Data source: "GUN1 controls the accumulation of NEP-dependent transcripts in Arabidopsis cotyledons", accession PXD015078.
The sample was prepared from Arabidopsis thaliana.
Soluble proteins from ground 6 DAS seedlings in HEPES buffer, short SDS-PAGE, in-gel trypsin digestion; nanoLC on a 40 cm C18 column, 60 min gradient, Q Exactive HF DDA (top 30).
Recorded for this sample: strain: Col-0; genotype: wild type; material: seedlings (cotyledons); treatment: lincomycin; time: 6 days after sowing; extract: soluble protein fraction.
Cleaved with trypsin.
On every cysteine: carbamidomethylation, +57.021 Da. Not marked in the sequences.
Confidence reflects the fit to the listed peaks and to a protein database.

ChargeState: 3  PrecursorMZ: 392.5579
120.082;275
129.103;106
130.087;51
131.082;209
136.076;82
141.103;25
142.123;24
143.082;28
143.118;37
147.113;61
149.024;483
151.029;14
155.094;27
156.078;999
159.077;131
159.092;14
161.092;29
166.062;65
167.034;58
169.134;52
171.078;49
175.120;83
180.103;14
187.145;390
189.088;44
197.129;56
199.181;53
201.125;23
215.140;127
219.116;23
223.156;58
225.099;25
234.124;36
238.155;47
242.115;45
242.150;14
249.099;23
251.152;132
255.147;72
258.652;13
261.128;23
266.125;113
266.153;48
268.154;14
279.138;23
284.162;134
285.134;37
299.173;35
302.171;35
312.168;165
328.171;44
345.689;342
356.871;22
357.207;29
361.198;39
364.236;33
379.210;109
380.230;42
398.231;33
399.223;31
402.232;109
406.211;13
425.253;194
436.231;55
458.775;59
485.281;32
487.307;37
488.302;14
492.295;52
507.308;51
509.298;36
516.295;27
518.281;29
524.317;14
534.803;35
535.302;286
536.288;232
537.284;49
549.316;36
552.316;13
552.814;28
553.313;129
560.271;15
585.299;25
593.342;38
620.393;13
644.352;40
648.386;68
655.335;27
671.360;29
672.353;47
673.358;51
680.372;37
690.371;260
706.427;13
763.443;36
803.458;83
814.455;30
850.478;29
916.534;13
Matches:
1. ASTLLHQIGVH | 0.99
Modified residues: none; Formula: C52H86N16O15; Theoretical neutral mass: 1174.6459 Da; Intensity explained: 45%; Cleavages seen: 10 of 10; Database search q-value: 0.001; Cleavage: one end was not made by the enzyme
Interpreted peaks: 156.078 = y1; 345.689 = y6++; 690.371 = y6; 536.288 = y5-NH3; 131.082 = a2; 425.253 = y4; 312.168 = y3; 284.162 = int. STL-H2O; 159.077 = b2; 553.313 = y5; 379.210 = int. LHQ; 402.232 = y7++; 803.458 = y7; 255.147 = y2; 458.775 = y8++; 436.231 = int. HQIG; 492.295 = int. LLHQ; 242.115 = b3-H2O; 509.298 = y9++; 299.173 = int. QIG; 302.171 = int. STL; 364.236 = int. LLH; 552.814 = y10++; 916.534 = y8